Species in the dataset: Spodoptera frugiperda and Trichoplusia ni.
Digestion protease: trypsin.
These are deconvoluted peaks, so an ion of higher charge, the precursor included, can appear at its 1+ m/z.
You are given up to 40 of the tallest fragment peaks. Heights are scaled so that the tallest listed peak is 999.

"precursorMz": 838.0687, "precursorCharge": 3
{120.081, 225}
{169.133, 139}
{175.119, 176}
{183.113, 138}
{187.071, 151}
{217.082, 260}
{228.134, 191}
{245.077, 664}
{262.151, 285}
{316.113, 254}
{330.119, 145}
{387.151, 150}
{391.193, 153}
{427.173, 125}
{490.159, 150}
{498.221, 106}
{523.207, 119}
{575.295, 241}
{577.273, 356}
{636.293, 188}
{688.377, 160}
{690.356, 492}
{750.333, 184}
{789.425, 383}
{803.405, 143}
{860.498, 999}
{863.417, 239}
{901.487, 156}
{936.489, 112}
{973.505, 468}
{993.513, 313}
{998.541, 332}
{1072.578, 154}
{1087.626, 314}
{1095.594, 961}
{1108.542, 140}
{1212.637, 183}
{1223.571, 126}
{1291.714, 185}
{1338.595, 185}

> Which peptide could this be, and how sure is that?
INPQHC[Carbamidomethyl]IPTLDDDGFVLWESR (confidence 0.99)

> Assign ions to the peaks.
175.12: y(1)+
262.15: y(2)+
391.19: y(3)+
577.27: y(4)+
690.36: y(5)+
789.43: y(6)+
936.49: y(7)+
993.51: y(8)+
1108.54: y(9)+
1223.57: y(10)+
1338.60: y(11)+
228.13: b(2)+
750.33: b(6)+
863.42: b(7)+
523.21: internal PQHC[Carbamidomethyl]
636.29: internal PQHC[Carbamidomethyl]I
120.08: F immonium

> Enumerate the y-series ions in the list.
y1, y2, y3, y4, y5, y6, y7, y8, y9, y10 and y11.